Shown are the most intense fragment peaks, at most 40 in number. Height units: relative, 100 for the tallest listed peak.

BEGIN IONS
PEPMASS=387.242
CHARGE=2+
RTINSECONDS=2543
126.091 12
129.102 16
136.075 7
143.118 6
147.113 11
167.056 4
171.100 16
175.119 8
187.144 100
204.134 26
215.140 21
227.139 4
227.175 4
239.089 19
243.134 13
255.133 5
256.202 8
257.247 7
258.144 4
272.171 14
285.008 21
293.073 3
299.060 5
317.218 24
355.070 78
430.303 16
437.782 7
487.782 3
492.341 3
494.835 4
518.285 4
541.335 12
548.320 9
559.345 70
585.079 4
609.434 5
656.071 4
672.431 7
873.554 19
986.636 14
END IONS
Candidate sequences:
- TLEILGK (prob. 0.50)
- TLELLGK (prob. 0.50)
Precursor neutral mass: 772.469 Da
Assignments (best match):
- y1-H2O, 129.102
- y1, 147.113
- a2, 187.144
- y2, 204.134
- b2, 215.140
- int IL, 227.175
- int LE, 243.134
- y3, 317.218
- y4, 430.303
- y5-H2O, 541.335
- y5, 559.345
- y6, 672.431

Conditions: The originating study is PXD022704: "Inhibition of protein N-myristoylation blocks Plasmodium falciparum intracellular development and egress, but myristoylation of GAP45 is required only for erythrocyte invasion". The analysed material came from Plasmodium falciparum 3D7. Saponin-lysed parasites; YnMyr-labelled proteins clicked to AzTB biotin, neutravidin-enriched, reduced, alkylated, on-bead trypsin digested, StageTip desalted; nanoLC C18 50 cm, Q Exactive DDA HCD, label-free quantification. Experimental condition: strain: 3D7; material: schizont-stage parasites (saponin-lysed infected erythrocytes); treatment: vehicle (DMSO); time: 11 hours labelling, 34 to 45 hours post-invasion; medium: RPMI 1640 with Albumax II; extract: YnMyr-labelled proteins, neutravidin enriched. The sample was digested using trypsin. The experiment used Q Exactive as its mass spectrometer.